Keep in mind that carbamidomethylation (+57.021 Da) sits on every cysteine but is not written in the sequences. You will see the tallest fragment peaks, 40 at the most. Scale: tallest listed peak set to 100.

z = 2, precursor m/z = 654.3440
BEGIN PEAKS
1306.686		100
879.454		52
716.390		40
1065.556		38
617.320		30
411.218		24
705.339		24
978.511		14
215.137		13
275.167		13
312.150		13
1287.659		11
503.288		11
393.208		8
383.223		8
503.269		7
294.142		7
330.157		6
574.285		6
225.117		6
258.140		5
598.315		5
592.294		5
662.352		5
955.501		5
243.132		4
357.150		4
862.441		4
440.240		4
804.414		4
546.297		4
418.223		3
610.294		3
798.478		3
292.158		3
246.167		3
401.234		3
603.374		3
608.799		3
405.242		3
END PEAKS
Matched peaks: 275.17: y2, 503.29: y4, 617.32: y5, 716.39: y6, 879.45: y7, 978.51: y8, 1065.56: y9, 243.13: b2, 592.29: b5, 258.14: y2-17, 862.44: y7-17, 312.15: b3-18, 411.22: b4-18, 574.29: b5-18, 215.14: a2
Candidate: EISVYVNVEQK, very high
Modified residues: none
Molecular formula: C58H94N14O20
Error: -2.6 ppm
Matched intensity: 54%
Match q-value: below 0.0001
Precursor neutral mass: 1306.673 Da
Residues the ladder does not order: E1-I2, V8-E9, Q10-K11

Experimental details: For digestion, trypsin was used.